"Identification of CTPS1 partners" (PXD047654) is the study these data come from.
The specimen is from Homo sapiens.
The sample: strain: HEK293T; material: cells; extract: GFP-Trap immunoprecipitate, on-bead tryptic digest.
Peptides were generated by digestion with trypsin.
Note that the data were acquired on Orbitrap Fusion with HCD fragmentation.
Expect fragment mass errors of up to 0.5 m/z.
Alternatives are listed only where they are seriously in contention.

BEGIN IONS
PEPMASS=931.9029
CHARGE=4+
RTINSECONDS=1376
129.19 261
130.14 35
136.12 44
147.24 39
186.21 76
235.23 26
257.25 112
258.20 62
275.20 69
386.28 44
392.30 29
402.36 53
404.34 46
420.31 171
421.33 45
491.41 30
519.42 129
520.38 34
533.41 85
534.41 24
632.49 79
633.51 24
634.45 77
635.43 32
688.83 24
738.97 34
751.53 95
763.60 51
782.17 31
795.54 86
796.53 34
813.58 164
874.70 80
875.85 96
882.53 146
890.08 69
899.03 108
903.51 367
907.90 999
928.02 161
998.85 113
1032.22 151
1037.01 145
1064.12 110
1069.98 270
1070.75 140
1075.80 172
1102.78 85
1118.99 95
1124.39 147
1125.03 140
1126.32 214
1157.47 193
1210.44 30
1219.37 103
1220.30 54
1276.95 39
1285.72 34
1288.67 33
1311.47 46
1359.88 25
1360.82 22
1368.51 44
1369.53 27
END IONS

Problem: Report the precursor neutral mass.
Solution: With 1.00728 as the proton mass, (m/z − 1.00728) × 4 = 3723.582 Da.

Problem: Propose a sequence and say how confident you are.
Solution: AGKYVDEENS(ph)DGETSNHRLQETSSQSYVEEQK
Certainty: very likely
Alternative assignments: none close

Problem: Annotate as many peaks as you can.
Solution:
136.12: immonium Y
147.24: y1
257.25: b3
275.20: y2
386.28: y3-H2O
392.30: a4
402.36: b4-H2O
404.34: y3
420.31: b4
421.33: b4 M+1
491.41: a5
519.42: b5
520.38: b5 M+1
533.41: y4
534.41: y4 M+1
632.49: y5
633.51: y5 M+1
634.45: b6
635.43: b6 M+1
688.83: b13-H3PO4++
763.60: b7
795.54: y6
796.53: y6 M+1
882.53: y7
907.90: p-H3PO4++++
1075.80: y18++
1102.78: y28+++
1126.32: y19++
1219.37: y21++
1276.95: y22++
1285.72: y11
1288.67: b11
1311.47: y23-H3PO4++

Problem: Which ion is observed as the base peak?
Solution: The ion at m/z 907.90 is p-H3PO4++++, corresponding to the whole peptide after loss of phosphoric acid.

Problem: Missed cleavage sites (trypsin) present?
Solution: 2 (after K3 and R18).

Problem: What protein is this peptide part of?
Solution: Protein KRI1 homolog (KRI1, Q8N9T8), residues 127 to 158.